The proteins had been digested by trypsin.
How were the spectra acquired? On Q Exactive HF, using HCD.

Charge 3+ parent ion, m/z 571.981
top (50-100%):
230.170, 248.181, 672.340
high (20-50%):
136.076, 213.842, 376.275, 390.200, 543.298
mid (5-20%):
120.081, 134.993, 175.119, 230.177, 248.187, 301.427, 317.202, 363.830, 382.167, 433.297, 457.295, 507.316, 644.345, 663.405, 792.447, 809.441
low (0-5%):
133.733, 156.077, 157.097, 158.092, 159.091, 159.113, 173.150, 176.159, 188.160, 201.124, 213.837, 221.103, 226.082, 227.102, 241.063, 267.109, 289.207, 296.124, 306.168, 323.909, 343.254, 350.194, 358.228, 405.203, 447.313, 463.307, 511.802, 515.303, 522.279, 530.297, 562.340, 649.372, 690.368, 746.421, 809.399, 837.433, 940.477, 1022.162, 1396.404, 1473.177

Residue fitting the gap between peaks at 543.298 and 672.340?
The gap amounts to 129.042; the matching residue is glutamate (E) at residue mass 129.043.

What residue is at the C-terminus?
Lysine (K).

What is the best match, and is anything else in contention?
1. [TMT6plex]-SPEEHLEGVMK[TMT6plex]	0.99

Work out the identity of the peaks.
ion	m/z
y1+	376.28
y2+	507.32
y4+	663.41
y5+	792.45
b1+	317.20
b3+	543.30
b4+	672.34
b5+	809.40
b5++	405.20
y10-H2O++	690.37
a1+	289.21
a3+	515.30
a4+	644.35
tag ion	230.17